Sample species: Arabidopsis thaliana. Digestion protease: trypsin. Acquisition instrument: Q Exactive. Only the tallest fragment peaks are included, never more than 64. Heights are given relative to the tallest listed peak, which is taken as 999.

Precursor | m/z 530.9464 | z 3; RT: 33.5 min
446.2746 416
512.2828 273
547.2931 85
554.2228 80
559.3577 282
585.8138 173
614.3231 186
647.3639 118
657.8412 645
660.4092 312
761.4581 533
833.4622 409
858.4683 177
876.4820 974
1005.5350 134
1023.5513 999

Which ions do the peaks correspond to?
446.2746 y4, 559.3577 y5 +I, 660.4092 y6 +T, 761.4581 y7 +T, 876.4820 y8 +D, 1023.5513 y9 +F, 512.2828 y9^2, 585.8138 y10^2 +F, 614.3231 y11^2 +G, 657.8412 y12^2 +S, 858.4683 y8-H2O, 1005.5350 y9-H2O

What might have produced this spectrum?
YISGFFDTTIGNKK [confident, 99%]